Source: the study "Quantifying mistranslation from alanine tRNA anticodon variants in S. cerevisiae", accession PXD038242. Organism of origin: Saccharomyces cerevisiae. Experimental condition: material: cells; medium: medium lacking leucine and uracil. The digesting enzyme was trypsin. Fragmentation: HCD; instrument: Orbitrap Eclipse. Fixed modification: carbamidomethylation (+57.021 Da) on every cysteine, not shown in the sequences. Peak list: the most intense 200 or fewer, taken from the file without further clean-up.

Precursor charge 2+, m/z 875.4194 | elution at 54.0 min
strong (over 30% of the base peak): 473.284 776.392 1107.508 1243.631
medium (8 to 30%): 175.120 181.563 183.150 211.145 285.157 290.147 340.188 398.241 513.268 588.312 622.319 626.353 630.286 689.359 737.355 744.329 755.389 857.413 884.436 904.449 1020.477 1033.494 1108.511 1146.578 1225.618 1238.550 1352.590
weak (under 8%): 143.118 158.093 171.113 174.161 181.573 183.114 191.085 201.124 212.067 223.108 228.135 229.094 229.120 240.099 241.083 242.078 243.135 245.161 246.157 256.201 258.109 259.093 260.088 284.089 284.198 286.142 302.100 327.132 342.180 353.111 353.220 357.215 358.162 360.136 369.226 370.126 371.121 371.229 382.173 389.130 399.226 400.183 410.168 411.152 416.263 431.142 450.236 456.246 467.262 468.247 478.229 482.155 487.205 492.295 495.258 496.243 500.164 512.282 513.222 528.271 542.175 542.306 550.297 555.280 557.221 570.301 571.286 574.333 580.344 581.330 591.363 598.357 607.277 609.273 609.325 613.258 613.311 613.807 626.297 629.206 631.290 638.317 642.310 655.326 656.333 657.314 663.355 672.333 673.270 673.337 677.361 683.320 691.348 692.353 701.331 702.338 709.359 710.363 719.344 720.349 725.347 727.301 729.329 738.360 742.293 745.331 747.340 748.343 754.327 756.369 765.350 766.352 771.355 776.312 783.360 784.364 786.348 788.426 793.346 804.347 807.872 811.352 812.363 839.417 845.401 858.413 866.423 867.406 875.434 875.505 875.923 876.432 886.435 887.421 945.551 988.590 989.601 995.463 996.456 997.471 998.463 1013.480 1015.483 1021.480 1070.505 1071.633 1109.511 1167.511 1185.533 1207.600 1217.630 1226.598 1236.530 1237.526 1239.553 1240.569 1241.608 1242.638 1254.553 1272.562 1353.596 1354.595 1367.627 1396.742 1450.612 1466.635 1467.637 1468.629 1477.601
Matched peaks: 143.118 [a2] | 158.093 [y1-NH3] | 171.113 [b2] | 175.120 [y1] | 256.201 [a3] | 284.198 [b3] | 290.147 [y2] | 398.241 [b4] | 495.258 [b5-NH3] | 512.282 [b5] | 613.258 [y5-NH3] | 626.297 [b6-NH3] | 630.286 [y5] | 631.290 [y5 iso1] | 727.301 [y6-NH3] | 744.329 [y6] | 745.331 [y6 iso1] | 857.413 [y7] | 858.413 [y7 iso1] | 1020.477 [y8] | 1021.480 [y8 iso1] | 1107.508 [y9] | 1108.511 [y9 iso1] | 1109.511 [y9 iso2] | 1238.550 [y10] | 1239.553 [y10 iso1] | 1352.590 [y11] | 1353.596 [y11 iso1] | 1354.595 [y11 iso2] | 1466.635 [y12] | 1467.637 [y12 iso1] | 1468.629 [y12 iso2]
Likeliest peptide: LGINNMSYINPQDDR (firm, 99%)
Mods: none | Mass error: +5.2 ppm | Backbone bonds with an ion: 11 of 14 | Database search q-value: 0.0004 | Precursor neutral mass: 1748.824 Da | Residues the ladder does not order: L1-G2, P11-D13